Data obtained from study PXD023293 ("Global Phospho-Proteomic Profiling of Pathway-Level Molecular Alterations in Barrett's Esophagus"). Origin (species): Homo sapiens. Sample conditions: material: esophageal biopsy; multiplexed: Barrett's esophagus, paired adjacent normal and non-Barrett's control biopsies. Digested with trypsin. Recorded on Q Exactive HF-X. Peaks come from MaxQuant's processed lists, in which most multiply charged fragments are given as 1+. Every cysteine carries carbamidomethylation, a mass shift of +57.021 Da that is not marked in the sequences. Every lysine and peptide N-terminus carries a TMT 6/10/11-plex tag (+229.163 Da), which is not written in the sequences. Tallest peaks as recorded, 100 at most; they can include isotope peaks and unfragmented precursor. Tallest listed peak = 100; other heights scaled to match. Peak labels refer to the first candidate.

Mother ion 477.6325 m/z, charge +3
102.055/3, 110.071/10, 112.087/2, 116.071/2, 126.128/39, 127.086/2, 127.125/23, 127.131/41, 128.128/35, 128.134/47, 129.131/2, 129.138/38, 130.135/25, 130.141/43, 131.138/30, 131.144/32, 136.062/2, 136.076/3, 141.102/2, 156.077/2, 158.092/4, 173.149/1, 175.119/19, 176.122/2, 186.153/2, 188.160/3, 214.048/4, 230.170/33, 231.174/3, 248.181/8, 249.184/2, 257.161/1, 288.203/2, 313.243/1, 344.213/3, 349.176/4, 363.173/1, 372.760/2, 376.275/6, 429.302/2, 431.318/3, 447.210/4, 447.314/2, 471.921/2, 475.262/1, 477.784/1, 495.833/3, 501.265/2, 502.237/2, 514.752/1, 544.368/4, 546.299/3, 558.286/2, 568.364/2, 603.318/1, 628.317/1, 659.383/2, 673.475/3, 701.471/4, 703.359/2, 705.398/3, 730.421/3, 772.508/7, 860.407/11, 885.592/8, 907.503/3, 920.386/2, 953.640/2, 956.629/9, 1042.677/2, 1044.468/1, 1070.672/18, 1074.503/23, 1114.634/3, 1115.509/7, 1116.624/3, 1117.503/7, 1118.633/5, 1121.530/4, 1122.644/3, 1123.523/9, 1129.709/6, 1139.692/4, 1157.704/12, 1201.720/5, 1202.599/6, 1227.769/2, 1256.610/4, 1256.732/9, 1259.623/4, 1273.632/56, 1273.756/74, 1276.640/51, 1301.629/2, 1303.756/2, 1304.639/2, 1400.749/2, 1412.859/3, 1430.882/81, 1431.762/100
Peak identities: 175.12 (y1 +R); 475.26 (y4 +NSV); 546.30 (y5 +A); 659.38 (y6 +L); 730.42 (y7 +A); 344.21 (b1 +N); 701.47 (b2 +K); 772.51 (b3 +A); 885.59 (b4 +L); 956.63 (b5 +A); 1070.67 (b6 +N); 1157.70 (b7 +S); 158.09 (y1-NH3); 257.16 (y2-NH3); 1139.69 (b7-H2O); 673.48 (a2); 1042.68 (a6); 1129.71 (a7); 1430.88 (parent); 112.09 (immonium R-NH3); 230.17 (cleaved tag); 126.13 (reporter ion); 127.13 (reporter ion); 127.13 (reporter ion); 128.13 (reporter ion); 128.13 (reporter ion); 129.13 (reporter ion); 129.14 (reporter ion); 130.14 (reporter ion); 130.14 (reporter ion); 131.14 (reporter ion); 131.14 (reporter ion); 176.12 (y1 isotope); 231.17 (cleaved tag isotope)
Proposed sequence: NKALANSVR [fairly high]
Mods: only the fixed ones
Formula: C56[13C]8H113N17[15N]2O17
Calculated monoisotopic mass: 1429.8771 Da
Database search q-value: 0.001
From protein: Polypeptide N-acetylgalactosaminyltransferase 12 (GALNT12, Q8IXK2)
Residues: 374-382
Observed mass: 1429.876 Da